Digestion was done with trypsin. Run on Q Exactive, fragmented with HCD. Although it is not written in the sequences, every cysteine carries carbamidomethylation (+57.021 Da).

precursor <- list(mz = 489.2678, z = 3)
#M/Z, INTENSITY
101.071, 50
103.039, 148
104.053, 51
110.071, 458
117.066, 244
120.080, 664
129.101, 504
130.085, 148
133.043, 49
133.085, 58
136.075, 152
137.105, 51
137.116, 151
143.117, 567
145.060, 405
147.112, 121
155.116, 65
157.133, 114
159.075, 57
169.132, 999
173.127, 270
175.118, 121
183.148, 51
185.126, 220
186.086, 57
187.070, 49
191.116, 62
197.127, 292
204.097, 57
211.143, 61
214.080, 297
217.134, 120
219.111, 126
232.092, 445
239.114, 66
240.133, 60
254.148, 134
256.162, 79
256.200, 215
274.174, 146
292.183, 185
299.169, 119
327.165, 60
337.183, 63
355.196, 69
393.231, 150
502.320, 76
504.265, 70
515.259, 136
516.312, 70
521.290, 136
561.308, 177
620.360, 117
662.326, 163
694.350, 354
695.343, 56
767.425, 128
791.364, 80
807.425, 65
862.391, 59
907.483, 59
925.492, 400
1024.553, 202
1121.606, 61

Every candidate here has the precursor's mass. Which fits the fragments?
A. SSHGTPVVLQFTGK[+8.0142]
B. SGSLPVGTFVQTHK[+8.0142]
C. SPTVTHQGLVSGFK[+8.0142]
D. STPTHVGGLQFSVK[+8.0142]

B
Matched b and y ions: 0 for A, 11 for B, 0 for C and 0 for D.

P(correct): 99%
Labelled peaks: imm F (120.08); imm H (110.07); b(3)+ (232.09); b(2)+ (145.06); y(8)+ (925.49); b(3)-H2O+ (214.08); a(2)+ (117.07); y(9)+ (1024.55); y(2)+ (292.18); y(10)++ (561.31); y(1)-H2O+ (137.12); y(3)+ (393.23); y(2)-H2O+ (274.17); y(4)+ (521.29); internal-PVG (254.15); y(6)+ (767.43); y(5)+ (620.36); y(4)-NH3+ (504.27); internal-GSLP (355.20); y(10)+ (1121.61); b(4)-H2O+ (327.17); y(8)-H2O+ (907.48); a(3)+ (204.10); imm Q (101.07)